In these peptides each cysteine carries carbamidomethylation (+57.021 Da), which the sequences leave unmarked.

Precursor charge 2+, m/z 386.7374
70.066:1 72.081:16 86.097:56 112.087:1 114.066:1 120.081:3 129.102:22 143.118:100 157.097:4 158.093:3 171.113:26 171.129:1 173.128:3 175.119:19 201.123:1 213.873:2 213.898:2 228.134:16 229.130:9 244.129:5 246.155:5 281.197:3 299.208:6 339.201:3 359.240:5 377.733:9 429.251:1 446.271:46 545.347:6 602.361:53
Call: GLGVSIAR
Est. probability: 99%
Competing matches: -
Modified residues: none
Precursor mass error: -0.1 ppm
Bond coverage: 6 of 7
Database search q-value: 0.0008
Source protein: Integrin alpha-2 domain-containing protein (DPMN_058602, A0A9D4C2H5)
Taxon: Dreissena polymorpha
Stretches of unproven order: G1-L2
Fragment ions: 72.081 = imm V; 86.097 = imm L/I; 112.087 = imm R-NH3; 129.102 = int(GV-CO); 143.118 = a2; 157.097 = int(GV); 158.093 = y1-NH3; 171.113 = b2; 173.128 = int(SI-CO); 175.119 = y1; 201.123 = int(SI); 228.134 = b3; 229.130 = y2-NH3; 244.129 = int(GVS); 246.155 = y2; 359.240 = y3; 377.733 = parent-H2O++; 446.271 = y4; 602.361 = y6

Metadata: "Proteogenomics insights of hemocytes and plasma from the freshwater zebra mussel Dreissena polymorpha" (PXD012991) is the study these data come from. Sample: Dreissena polymorpha. Cleavage enzyme: trypsin. MS/MS acquired on Q Exactive.